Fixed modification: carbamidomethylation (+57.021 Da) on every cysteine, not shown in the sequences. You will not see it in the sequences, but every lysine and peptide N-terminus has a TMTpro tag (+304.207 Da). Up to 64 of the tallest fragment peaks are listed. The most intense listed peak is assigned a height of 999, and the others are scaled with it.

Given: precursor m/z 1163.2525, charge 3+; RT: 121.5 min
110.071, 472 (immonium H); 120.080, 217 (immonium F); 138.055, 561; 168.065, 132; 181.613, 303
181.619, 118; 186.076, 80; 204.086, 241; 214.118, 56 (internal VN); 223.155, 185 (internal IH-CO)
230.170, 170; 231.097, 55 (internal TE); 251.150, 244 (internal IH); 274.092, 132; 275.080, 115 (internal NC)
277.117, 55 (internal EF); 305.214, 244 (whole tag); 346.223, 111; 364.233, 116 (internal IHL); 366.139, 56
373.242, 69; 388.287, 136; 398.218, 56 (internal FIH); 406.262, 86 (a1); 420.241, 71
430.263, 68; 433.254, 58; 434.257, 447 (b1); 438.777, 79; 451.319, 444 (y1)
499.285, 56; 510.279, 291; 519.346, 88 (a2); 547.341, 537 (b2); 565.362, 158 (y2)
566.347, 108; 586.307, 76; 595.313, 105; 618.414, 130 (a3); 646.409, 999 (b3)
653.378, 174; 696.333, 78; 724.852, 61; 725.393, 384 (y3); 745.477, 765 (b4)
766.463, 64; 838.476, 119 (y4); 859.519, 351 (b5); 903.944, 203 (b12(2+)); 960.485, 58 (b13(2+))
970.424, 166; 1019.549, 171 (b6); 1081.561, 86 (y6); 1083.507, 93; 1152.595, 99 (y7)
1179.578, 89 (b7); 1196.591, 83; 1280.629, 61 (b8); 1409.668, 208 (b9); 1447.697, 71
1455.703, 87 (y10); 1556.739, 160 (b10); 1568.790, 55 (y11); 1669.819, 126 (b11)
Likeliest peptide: ELVVNCCTEFIHLISSEANEICNK [confident, 99%]
PTMs: only the fixed ones
Precursor error: -2.5 ppm
Cleavages seen: 20 of 23
Protein: Protein Dr1 (DR1, Q01658)
Protein positions: 37-60
Species: Homo sapiens
Measured neutral mass: 3486.736 Da
Residues the ladder does not order: S15-E17, N19-E20

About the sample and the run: In terms of species, the sample is from Homo sapiens. The sample: strain: RPE1; material: cells; tmt mix: wild type and Cdh1 mutant, barasertib and untreated. Enzyme used for proteolysis: trypsin. The spectra come from Orbitrap Eclipse, and fragmentation was by HCD.